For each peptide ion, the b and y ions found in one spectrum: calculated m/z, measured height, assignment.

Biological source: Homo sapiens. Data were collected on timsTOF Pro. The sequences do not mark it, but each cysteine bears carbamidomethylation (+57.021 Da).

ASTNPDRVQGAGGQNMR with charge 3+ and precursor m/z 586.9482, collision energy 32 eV
<peaks>
587.30 214 = y11^2
605.28 214 = y5
606.29 126 = b13^2
662.30 221 = y6
693.34 999 = y13^2
733.34 214 = y7
742.35 337 = b7
750.36 498 = y14^2
790.36 477 = y8
792.86 193 = b16^2
800.88 379 = y15^2
844.40 245 = y16^2
918.42 249 = y9
1017.49 221 = y10
</peaks>

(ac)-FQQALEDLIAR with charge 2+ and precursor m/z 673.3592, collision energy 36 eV
<peaks>
517.24 830 = b4
587.35 973 = y5
829.48 623 = y7
900.51 999 = y8
1028.57 804 = y9
</peaks>

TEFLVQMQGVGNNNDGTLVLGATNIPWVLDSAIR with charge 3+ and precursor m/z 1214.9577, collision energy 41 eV
<peaks>
528.80 999 = y9^2
561.30 875 = y5
590.32 552 = b5
849.42 552 = b7
959.53 590 = y8
977.48 380 = b8
1056.58 685 = y9
1255.65 619 = y24^2
1283.71 219 = y11
1304.63 599 = b12
</peaks>

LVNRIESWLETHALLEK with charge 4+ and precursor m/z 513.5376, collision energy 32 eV
<peaks>
251.67 85 = y4^2
355.71 999 = y6^2
483.30 509 = b4
710.42 735 = y6
725.43 311 = b6
811.47 782 = y7
812.46 386 = b7
940.51 330 = y8
998.54 113 = b8
</peaks>

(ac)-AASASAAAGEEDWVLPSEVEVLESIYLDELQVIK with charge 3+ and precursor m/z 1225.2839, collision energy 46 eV
<peaks>
343.16 46 = b4
359.27 355 = y3
430.19 223 = b5
487.32 193 = y4
501.23 477 = b6
572.27 644 = b7
600.41 228 = y5
643.30 999 = b8
700.33 467 = b9
829.37 238 = b10
831.47 502 = y14^2
844.48 446 = y7
957.56 243 = y8
958.41 365 = b11
1073.44 451 = b12
1102.09 614 = y19^2
1120.62 112 = y9
1158.63 284 = y20^2
1259.52 132 = b13
1320.74 350 = y11
1358.59 91 = b14
1423.24 46 = y24^2
1449.78 243 = y12
1516.27 370 = y26^2
1661.94 299 = y14
</peaks>